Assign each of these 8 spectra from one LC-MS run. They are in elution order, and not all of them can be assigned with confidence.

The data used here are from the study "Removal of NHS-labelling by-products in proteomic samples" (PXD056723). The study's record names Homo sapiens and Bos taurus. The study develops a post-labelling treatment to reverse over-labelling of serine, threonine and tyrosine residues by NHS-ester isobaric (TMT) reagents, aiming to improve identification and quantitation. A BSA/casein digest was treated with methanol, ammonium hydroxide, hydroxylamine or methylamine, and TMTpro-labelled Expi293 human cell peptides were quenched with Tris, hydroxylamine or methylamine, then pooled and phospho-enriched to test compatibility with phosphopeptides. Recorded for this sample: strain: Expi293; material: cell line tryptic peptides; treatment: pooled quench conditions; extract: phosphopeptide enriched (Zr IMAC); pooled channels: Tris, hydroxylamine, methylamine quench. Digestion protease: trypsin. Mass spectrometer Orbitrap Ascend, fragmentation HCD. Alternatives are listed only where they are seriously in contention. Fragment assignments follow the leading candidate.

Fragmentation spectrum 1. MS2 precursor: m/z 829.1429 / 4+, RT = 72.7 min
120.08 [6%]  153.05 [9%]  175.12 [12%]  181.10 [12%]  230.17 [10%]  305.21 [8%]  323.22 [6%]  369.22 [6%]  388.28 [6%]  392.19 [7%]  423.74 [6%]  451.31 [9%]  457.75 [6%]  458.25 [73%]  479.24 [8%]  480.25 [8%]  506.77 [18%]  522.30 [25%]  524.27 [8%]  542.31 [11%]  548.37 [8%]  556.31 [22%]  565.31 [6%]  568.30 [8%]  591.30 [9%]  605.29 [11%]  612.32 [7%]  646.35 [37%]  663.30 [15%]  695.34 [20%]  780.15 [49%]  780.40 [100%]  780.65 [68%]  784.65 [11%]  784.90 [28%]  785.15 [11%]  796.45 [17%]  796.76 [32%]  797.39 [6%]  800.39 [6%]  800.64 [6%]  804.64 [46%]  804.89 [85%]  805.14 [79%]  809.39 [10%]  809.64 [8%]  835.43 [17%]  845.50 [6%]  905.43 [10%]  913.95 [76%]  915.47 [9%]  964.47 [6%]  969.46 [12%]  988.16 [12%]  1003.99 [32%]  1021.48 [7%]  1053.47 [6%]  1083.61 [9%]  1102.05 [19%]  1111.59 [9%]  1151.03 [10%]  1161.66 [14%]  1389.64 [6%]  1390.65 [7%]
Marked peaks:
m/z 175.12: y1
m/z 522.30: y4
m/z 835.43: y7
m/z 964.47: y8
m/z 1389.64: y12
m/z 695.34: y12++
m/z 1151.03: y20++
m/z 423.74: b6++
m/z 605.29: b9++
m/z 1003.99: y18-H3PO4++
m/z 1102.05: y20-H3PO4++
m/z 915.47: b7-H3PO4
m/z 458.25: b7-H3PO4++
m/z 506.77: b8-H3PO4++
m/z 1111.59: b9-H3PO4
m/z 556.31: b9-H3PO4++
m/z 1390.65: b11-NH3
m/z 913.95: b15-H3PO4++
m/z 804.64: precursor-H3PO4++++
m/z 120.08: immonium F
m/z 305.21: intact tag
m/z 804.89: precursor-H3PO4++++ 13C
m/z 805.14: precursor-H3PO4++++ 13C2
Possible peptides:
1) (tmtpro)-RGEAAGS(ph)PVPTPPRS(ph)PAQEEPTDFLSR 55%
2) (tmtpro)-RGEAAGS(ph)PVPT(ph)PPRSPAQEEPTDFLSR 35%
Localization is not certain.

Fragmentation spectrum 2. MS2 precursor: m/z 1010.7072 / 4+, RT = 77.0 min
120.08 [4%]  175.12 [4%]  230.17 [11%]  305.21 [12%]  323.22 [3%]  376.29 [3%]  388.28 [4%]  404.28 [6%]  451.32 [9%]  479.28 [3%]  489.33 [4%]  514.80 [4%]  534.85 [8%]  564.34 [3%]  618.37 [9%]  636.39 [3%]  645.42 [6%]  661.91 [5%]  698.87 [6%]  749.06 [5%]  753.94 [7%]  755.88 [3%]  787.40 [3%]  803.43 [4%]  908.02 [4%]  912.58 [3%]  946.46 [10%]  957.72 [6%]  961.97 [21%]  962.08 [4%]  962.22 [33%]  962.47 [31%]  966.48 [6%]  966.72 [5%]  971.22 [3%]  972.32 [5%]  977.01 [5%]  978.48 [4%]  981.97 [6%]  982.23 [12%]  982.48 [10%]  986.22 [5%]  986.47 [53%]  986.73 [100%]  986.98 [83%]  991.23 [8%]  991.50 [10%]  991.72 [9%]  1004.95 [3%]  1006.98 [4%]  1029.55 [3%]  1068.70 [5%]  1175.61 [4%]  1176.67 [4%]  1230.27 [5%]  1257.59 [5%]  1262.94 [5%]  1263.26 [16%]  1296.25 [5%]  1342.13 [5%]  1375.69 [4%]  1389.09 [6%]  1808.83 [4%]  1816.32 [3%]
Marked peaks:
m/z 175.12: y1
m/z 755.88: y10++
m/z 489.33: b2
m/z 636.39: b3
m/z 1068.70: b4
m/z 534.85: b4++
m/z 753.94: b8++
m/z 986.22: precursor-H3PO4++++
m/z 120.08: immonium F
m/z 305.21: intact tag
Possible peptides:
1) (tmtpro)-ALFK(tmtpro)PPEDSQDDES(ph)DS(ph)DAEEEQTTK(tmtpro)R 25%
2) (tmtpro)-ALFK(tmtpro)PPEDS(ph)QDDESDS(ph)DAEEEQTTK(tmtpro)R 20%
3) (tmtpro)-ALFK(tmtpro)PPEDS(ph)QDDES(ph)DSDAEEEQTTK(tmtpro)R 15%
4) (tmtpro)-ALFK(tmtpro)PPEDSQDDESDSDAEEEQT(ph)T(ph)K(tmtpro)R 5%
5) none of these 35%
Localization is not certain.

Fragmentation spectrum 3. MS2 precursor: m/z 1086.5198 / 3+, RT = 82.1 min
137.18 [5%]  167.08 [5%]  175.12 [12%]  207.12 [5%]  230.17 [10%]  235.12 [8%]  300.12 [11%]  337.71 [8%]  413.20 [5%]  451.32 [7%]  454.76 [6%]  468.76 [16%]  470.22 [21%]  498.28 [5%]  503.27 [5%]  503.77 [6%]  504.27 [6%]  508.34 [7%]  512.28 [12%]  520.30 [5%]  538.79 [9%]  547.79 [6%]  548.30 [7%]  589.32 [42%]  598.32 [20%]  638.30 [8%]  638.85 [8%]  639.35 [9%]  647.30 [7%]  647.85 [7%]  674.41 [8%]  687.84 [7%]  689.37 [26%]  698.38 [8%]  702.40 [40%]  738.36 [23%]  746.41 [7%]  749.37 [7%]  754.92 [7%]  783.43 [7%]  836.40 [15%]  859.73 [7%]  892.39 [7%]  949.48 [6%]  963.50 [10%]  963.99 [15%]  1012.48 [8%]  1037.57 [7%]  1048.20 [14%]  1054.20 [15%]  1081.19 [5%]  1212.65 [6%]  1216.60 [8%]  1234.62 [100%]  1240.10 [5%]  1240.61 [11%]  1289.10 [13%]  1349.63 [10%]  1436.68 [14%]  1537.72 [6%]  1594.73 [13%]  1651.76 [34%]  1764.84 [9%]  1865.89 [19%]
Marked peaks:
m/z 175.12: y1
m/z 504.27: y4
m/z 749.37: y7
m/z 836.40: y8
m/z 949.48: y9
m/z 1234.62: y12
m/z 1349.63: y13
m/z 1436.68: y14
m/z 1537.72: y15
m/z 1594.73: y16
m/z 1651.76: y17
m/z 1764.84: y18
m/z 1865.89: y19
m/z 520.30: b2
m/z 647.30: b9++
m/z 1012.48: b17++
m/z 1216.60: y12-H2O
m/z 503.27: b2-NH3
m/z 589.32: b3-H3PO4
m/z 702.40: b4-H3PO4
m/z 468.76: b6-H3PO4++
m/z 512.28: b7-H3PO4++
m/z 547.79: b8-H3PO4++
m/z 598.32: b9-H3PO4++
m/z 638.30: b9-H2O++
m/z 647.85: b10-H3PO4++
m/z 687.84: b10-H2O++
m/z 698.38: b11-H3PO4++
m/z 738.36: b11-H2O++
m/z 754.92: b12-H3PO4++
m/z 783.43: b13-H3PO4++
m/z 963.50: b17-H3PO4++
m/z 207.12: internal PH-CO
m/z 235.12: internal PH
m/z 300.12: internal SDP
m/z 548.30: b8-H3PO4++ 13C
Possible peptides:
1) (tmtpro)-SQS(ph)LPHSATVTLGGTSDPSTLSSSALSER 95%
Mass error: -12.6 ppm

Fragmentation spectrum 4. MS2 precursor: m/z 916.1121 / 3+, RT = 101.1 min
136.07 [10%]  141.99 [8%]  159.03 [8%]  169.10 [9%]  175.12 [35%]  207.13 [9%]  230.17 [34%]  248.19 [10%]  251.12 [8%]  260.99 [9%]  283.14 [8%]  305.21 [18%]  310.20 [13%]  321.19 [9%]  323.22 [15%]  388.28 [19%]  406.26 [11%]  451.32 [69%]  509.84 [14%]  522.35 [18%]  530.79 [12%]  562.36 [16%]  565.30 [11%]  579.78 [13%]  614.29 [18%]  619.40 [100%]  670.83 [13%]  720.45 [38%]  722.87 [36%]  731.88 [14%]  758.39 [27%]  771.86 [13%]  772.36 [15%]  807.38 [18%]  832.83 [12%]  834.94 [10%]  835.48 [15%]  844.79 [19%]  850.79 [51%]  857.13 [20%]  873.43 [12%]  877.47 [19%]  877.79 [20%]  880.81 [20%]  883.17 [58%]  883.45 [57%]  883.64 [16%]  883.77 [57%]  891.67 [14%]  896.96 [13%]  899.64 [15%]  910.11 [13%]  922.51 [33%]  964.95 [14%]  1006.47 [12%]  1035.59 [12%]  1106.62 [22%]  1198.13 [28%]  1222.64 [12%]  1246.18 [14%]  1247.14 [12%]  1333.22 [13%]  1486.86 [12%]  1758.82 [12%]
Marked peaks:
m/z 451.32: y1
m/z 522.35: y2
m/z 619.40: y3
m/z 310.20: y3++
m/z 720.45: y4
m/z 835.48: y5
m/z 922.51: y6
m/z 1035.59: y7
m/z 1106.62: y8
m/z 406.26: b1
m/z 562.36: b2
m/z 579.78: b7++
m/z 530.79: b7-H3PO4++
m/z 614.29: b8-H3PO4++
m/z 670.83: b9-H3PO4++
m/z 771.86: b11-H3PO4++
m/z 807.38: b12-H3PO4++
m/z 964.95: b15-H3PO4++
m/z 883.45: precursor-H3PO4+++
m/z 910.11: precursor-H2O+++
m/z 305.21: intact tag
m/z 772.36: b11-H3PO4++ 13C
Possible peptides:
1) (tmtpro)-TRPGS(ph)FQS(ph)LSDALSDTPAK(tmtpro) 98%
Mass error: -4.7 ppm

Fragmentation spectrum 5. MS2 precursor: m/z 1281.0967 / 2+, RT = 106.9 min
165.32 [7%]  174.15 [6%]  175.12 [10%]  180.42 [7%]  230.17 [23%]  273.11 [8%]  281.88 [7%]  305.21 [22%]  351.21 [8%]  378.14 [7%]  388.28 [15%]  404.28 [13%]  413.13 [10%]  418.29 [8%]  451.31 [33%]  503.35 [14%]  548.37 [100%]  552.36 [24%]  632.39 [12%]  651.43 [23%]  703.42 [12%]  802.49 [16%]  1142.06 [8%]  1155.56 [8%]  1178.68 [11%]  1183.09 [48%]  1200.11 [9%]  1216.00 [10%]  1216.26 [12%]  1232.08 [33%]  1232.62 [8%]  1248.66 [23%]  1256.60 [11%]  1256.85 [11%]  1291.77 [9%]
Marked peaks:
m/z 451.31: y1
m/z 548.37: y2
m/z 404.28: b1
m/z 503.35: b2
m/z 632.39: b3
m/z 703.42: b4
m/z 802.49: b5
m/z 305.21: intact tag
Possible peptides:
1) (tmtpro)-VVEAVNS(ph)DSDS(ph)EFGIPK(tmtpro) 35%
2) (tmtpro)-VVEAVNS(ph)DS(ph)DSEFGIPK(tmtpro) 30%
3) (tmtpro)-VVEAVNSDS(ph)DS(ph)EFGIPK(tmtpro) 25%
Localization is not certain.

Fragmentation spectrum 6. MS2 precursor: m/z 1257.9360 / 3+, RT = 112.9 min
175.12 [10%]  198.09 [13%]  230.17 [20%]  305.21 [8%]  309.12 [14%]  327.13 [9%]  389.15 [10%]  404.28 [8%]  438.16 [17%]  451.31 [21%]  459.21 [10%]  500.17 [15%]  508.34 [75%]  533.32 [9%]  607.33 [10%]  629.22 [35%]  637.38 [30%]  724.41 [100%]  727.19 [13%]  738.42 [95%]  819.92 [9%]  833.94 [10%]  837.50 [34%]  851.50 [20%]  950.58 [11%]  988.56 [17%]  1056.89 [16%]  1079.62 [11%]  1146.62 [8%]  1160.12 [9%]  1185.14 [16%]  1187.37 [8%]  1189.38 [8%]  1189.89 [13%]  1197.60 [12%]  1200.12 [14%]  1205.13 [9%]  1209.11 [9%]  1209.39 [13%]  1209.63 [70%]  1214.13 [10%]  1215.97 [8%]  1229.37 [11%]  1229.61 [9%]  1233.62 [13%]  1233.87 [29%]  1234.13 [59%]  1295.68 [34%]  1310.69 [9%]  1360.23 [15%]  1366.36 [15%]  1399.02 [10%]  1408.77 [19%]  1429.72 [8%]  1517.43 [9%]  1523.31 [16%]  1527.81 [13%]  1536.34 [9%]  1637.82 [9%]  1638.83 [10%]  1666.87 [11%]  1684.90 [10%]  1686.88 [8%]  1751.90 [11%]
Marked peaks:
m/z 451.31: y1
m/z 508.34: y2
m/z 637.38: y3
m/z 724.41: y4
m/z 837.50: y5
m/z 950.58: y6
m/z 1079.62: y7
m/z 1295.68: y9
m/z 1408.77: y10
m/z 1684.90: y12
m/z 1523.31: y22++
m/z 727.19: b5
m/z 500.17: b4-H3PO4
m/z 629.22: b5-H3PO4
m/z 305.21: intact tag
Possible peptides:
1) (ac)-MES(ph)QEPTESSQNGK(tmtpro)QYIISEELISEGK(tmtpro) 90%
Mass error: -6.2 ppm

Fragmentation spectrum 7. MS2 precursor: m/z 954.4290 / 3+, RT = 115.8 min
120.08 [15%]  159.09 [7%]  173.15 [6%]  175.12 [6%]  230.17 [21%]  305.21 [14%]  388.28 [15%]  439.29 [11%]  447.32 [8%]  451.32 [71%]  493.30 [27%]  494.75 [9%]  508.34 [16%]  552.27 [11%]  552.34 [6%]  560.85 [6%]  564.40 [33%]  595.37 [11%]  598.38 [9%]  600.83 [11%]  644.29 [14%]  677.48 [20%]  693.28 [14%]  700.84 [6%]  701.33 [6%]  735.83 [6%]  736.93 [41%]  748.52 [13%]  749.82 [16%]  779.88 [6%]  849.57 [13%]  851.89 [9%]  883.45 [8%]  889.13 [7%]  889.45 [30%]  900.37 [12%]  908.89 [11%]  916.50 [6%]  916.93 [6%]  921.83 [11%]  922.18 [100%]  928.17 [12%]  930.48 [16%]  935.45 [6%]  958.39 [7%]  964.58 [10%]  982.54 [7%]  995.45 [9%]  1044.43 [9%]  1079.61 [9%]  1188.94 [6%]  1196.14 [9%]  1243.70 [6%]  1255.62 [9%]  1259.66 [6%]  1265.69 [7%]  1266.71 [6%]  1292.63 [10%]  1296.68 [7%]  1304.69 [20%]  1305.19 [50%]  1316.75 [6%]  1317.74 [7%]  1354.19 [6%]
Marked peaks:
m/z 451.32: y1
m/z 564.40: y2
m/z 677.48: y3
m/z 748.52: y4
m/z 849.57: y5
m/z 964.58: y6
m/z 1079.61: y7
m/z 1265.69: y8
m/z 494.75: b7-H3PO4++
m/z 552.27: b8-H3PO4++
m/z 693.28: b10-H3PO4++
m/z 749.82: b11-H3PO4++
m/z 900.37: b13-H3PO4++
m/z 159.09: immonium W
m/z 305.21: intact tag
Possible peptides:
1) (tmtpro)-RGTGQS(ph)DDS(ph)DIWDDTALIK(tmtpro) 75%
2) (tmtpro)-RGT(ph)GQSDDS(ph)DIWDDTALIK(tmtpro) 15%
Localization is not certain.

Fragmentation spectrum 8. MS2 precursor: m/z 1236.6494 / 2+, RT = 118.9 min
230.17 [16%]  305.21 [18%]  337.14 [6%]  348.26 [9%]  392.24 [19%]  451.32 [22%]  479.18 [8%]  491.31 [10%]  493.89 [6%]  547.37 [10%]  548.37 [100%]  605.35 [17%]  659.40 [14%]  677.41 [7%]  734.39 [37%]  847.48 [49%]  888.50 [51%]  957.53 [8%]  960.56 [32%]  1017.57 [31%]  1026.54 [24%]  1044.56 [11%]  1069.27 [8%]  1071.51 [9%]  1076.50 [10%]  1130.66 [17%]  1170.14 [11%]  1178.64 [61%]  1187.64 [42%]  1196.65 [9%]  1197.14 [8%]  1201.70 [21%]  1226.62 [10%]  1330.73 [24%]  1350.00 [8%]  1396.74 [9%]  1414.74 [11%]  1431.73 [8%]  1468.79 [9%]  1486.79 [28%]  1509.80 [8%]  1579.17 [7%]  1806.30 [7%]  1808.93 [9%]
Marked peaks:
m/z 451.32: y1
m/z 548.37: y2
m/z 677.41: y3
m/z 888.50: y5
m/z 392.24: b1
m/z 491.31: b2
m/z 605.35: b3
m/z 734.39: b4
m/z 847.48: b5
m/z 960.56: b6
m/z 1017.57: b7
m/z 1130.66: b8
m/z 1201.70: b9
m/z 1330.73: b10
m/z 659.40: y3-H2O
m/z 957.53: y6-H3PO4
m/z 1044.56: y7-H3PO4
m/z 1414.74: y11-H3PO4
m/z 1486.79: b12-H3PO4
m/z 1187.64: precursor-H3PO4++
m/z 305.21: intact tag
Possible peptides:
1) (tmtpro)-SVNEILGLAESS(ph)PNEPK(tmtpro) 85%
2) none of these 15%
Mass error: +1.5 ppm